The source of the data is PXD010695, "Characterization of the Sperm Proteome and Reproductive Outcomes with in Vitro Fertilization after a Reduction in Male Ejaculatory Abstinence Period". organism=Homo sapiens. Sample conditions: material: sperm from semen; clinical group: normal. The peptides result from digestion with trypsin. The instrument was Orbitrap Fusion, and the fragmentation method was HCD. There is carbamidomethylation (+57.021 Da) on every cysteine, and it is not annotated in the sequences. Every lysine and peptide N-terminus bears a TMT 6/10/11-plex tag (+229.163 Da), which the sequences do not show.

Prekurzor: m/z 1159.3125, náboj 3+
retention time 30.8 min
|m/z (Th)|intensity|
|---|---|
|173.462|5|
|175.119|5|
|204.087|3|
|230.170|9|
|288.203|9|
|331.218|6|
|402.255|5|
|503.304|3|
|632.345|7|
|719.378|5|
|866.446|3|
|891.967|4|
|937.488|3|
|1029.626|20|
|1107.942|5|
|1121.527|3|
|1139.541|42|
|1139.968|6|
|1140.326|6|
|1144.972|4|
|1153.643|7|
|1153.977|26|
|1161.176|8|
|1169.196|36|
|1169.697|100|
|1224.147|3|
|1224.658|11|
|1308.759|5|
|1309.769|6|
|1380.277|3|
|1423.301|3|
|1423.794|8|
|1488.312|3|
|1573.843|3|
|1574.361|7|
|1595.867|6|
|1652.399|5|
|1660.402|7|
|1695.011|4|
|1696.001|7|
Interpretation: TATESFASDPILYRPVAVALDTKGPEIR, probability 90%
Modifications: only the fixed ones | Calculated monoisotopic mass: 3474.9128 Da | Matched intensity: 49% | Backbone bonds with an ion: 12 of 27 | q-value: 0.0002 | Taxon: Homo sapiens
Peak annotations: 175.119 is y1 | 230.170 is tag ion | 288.203 is y2 | 331.218 is b1 | 402.255 is b2 | 503.304 is b3 | 632.345 is b4 | 719.378 is b5 | 866.446 is b6 | 937.488 is b7 | 1029.626 is y7 | 1121.527 is b9-H2O | 1139.541 is b9 | 1153.643 is p-NH3+++ | 1153.977 is p-NH3+++ M+1 | 1169.196 is y19++ | 1224.147 is b21++ | 1695.011 is y14 | 1696.001 is y14 M+1